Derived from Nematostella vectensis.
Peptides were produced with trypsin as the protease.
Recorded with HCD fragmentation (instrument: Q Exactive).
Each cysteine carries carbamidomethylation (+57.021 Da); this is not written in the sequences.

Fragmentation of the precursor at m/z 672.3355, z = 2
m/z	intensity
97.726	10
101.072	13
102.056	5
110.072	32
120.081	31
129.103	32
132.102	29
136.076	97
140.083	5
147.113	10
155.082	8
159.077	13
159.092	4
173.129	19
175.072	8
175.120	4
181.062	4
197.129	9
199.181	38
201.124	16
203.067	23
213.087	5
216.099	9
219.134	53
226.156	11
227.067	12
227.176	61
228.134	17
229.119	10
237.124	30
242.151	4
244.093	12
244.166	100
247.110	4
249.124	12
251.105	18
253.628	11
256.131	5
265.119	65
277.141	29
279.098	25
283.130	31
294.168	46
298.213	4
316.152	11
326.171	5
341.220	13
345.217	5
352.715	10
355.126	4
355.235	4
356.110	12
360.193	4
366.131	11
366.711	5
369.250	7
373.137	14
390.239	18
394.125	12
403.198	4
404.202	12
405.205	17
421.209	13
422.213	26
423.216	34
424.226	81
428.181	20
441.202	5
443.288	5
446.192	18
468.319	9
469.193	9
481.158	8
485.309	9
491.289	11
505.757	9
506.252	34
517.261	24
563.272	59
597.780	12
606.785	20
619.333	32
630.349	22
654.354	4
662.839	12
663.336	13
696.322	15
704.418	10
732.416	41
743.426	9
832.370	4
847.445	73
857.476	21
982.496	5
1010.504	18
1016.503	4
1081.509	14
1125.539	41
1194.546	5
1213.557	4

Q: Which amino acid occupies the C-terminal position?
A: Leucine or isoleucine, symbol L/I.

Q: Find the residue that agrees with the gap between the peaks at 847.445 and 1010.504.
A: Taking the difference yields 163.059, in agreement with tyrosine (Y), residue mass 163.063.

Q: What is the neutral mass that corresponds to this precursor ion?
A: 1342.656 Da [(m/z − 1.00728) × 2].

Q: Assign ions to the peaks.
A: 136.076 (Y immonium) | 424.226 (b7^2+) | 847.445 (b7) | 563.272 (b9^2+) | 219.134 (y2) | 294.168 (b2) | 1125.539 (b9) | 732.416 (b6) | 506.252 (b4) | 619.333 (b5) | 110.072 (H immonium) | 132.102 (y1) | 277.141 (b2-NH3) | 606.785 (b10^2+) | 1010.504 (b8) | 201.124 (y2-H2O) | 663.336 (p-H2O^2+) | 597.780 (b10-H2O^2+) | 394.125 (int(DYD)) | 366.131 (int(YDS)) | 316.152 (y3-H2O) | 704.418 (a6) | 505.757 (b8^2+) | 481.158 (int(DYDS)) | 1194.546 (b10-H2O) | 366.711 (b6^2+) | 326.171 (int(PDL))

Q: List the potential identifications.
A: HRPDLIDYDSL
Estimated probability: 99%
Alternative assignments: nothing close

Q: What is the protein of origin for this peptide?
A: Alpha actinin (NEMVEDRAFT_v1g206855, A7S4X0), residues 182 to 192.

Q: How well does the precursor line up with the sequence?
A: The computed m/z is 672.3331; the error is therefore +3.5 ppm.